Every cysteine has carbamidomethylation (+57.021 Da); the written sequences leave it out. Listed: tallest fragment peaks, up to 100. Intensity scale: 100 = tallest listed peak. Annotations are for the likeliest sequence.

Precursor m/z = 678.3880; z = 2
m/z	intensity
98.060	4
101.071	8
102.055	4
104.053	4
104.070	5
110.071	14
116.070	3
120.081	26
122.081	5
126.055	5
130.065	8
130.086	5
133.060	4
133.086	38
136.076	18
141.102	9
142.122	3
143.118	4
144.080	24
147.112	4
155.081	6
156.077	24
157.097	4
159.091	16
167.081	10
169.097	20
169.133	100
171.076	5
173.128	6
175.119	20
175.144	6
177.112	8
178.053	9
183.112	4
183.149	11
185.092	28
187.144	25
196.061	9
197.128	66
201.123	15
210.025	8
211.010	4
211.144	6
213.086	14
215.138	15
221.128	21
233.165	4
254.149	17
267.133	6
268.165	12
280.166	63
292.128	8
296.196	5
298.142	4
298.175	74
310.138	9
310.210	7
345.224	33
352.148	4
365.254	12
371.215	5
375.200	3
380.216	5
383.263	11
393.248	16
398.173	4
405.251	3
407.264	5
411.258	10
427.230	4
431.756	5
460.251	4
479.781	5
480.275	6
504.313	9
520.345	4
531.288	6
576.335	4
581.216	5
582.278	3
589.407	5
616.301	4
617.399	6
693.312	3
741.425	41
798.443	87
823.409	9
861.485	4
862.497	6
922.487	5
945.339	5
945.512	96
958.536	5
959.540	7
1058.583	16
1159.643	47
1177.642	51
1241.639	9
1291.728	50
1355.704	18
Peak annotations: imm(F) at 120.081, internal GP at 155.081, a2 at 169.133, internal VT-CO at 173.128, y1 at 175.119, internal VT-H2O at 183.112, internal PI-CO at 183.149, internal TI-CO at 187.144, b2 at 197.128, internal VT at 201.123, internal PI at 211.144, internal TI at 215.138, internal GPI at 268.165, b3-H2O at 280.166, b3 at 298.175, y3 at 345.224, y7++ at 371.215, a4 at 383.263, b4-H2O at 393.248, b4 at 411.258, y4 at 460.251, y5 at 531.288, y7 at 741.425, y8 at 798.443, y9 at 945.512, y10 at 1058.583, y11 at 1159.643
Hits: {"PVTIFGPIADVAR": "99%"}
Chemical formula: C63H102N16O17; Precursor error: +0.4 ppm; Share of listed intensity explained: 55%; Backbone bonds with an ion: 9 of 12; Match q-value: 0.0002; Protein match: Tight junction protein 1 (Tjp1, P39447); Species: Mus musculus; Order taken from the database: P1-V2, P7-I8, V11-A12

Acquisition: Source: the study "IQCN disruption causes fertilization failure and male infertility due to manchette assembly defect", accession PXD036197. The sample is from Mus musculus. The protease here was trypsin. For these measurements the instrument was Q Exactive HF. Processing: isotope clusters collapsed and converted to charge 1; other peaks left as measured.